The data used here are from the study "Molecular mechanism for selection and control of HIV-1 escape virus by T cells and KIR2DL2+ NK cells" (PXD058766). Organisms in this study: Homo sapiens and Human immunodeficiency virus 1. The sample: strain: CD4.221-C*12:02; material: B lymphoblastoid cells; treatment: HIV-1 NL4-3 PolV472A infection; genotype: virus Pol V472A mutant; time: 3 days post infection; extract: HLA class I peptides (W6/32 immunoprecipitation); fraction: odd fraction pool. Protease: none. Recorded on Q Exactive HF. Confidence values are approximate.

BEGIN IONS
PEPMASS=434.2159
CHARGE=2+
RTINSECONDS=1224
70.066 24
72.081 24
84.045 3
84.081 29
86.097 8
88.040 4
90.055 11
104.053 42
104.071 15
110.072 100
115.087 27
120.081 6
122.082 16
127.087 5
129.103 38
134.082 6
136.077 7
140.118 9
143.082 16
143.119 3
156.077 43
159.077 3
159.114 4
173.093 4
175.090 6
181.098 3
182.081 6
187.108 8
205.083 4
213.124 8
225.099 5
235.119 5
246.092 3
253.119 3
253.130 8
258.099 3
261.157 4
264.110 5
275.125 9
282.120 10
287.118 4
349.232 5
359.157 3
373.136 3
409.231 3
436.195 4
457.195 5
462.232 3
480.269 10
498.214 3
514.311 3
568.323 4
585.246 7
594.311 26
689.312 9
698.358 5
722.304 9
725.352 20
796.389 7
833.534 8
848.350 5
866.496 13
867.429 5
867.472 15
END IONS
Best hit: AAMNARPH - very high, 99%
Modifications: none; Elemental formula: C35H58N14O10S; Matched intensity: 47%; Bond coverage: 7 of 7; Observed mass: 866.417 Da
Annotated peaks: imm(P) 70.066, imm(M) 104.053, imm(H) 110.072, a2 115.087, b2 143.082, y1 156.077, y2-H2O 235.119, int(MN) 246.092, y2 253.130, y3 409.231, y4 480.269, y5 594.311, y6 725.352, y7 796.389, parent 867.429